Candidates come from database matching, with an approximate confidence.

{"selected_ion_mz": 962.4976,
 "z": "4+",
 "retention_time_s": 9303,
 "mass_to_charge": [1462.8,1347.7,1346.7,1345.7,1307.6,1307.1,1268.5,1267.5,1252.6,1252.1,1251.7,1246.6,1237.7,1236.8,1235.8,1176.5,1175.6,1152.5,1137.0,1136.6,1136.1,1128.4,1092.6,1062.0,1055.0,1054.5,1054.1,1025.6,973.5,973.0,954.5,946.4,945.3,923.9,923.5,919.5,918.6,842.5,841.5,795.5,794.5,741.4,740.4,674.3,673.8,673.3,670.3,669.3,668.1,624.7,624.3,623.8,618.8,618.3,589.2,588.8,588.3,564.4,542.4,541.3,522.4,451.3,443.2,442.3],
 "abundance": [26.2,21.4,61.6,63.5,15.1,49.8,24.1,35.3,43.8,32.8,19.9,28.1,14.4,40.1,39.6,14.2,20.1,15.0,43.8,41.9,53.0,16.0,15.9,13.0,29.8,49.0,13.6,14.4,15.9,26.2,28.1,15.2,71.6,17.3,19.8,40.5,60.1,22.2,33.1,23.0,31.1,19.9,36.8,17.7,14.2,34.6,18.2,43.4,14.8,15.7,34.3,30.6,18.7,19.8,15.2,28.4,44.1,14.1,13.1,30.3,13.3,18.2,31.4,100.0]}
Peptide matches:
#1 (+304.21)-AVENTVQEAVGQDEAVYM(+15.99)EEVPLALTAQVPGLR [probable, 90%]
Modifications: a TMTpro tag on the N-terminus and oxidation on M18
Elemental formula: C161[13C]7H273N41[15N]2O57S
Calculated monoisotopic mass: 3845.9682 Da
Share of listed intensity explained: 49%
Bonds covered: 16 of 32
From protein: Alanine--tRNA ligase, mitochondrial (AARS2, Q5JTZ9)
Location: 679-711
Taxon: Homo sapiens
Order not fixed by the main ion series: A1-V6, Q7-E8, G11-V16, P22-L23, P30-R33
What each peak is: {"y4": 442.3, "b10": 1345.7, "b10 M+1": 1346.7, "b6": 918.6, "b21(2+)": 1307.1, "b17(2+)": 1054.5, "y6": 669.3, "b6 M+1": 919.5, "y12": 1235.8, "y7": 740.4, "y8": 841.5, "y23(2+)": 1252.1, "y4 M+1": 443.2, "y5": 541.3, "y9": 954.5, "b9": 1246.6, "b16(2+)": 973.0, "y8 M+1": 842.5, "b8": 1175.6, "y7 M+1": 741.4, "y6 M+1": 670.3, "b18(2+)": 1128.4, "y20-H2O(2+)": 1092.6, "y13(2+)": 668.1, "y10": 1025.6, "b8 M+1": 1176.5, "y5 M+1": 542.4}

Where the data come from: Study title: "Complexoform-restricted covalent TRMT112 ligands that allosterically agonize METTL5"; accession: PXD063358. The sample originates from Homo sapiens. Sample details: strain: Ramos; material: cells; extract: streptavidin enrichment of probe-labelled proteins (protein-directed ABPP); method: TMT multiplex, MS3, Orbitrap; multiplexed conditions: DMSO or competitors FWG-1A, FWG-1B, FWG-2A, FWG-2B (50 µM, 3 h) followed by alkyne probes FWG-3A, FWG-3B, FWG-4A, FWG-4B (10 µM, 1 h); fraction: 05. The enzyme used for digestion was trypsin. Tandem mass spectra were obtained by CID. Fragment masses are of low resolution, good to about 0.5 m/z.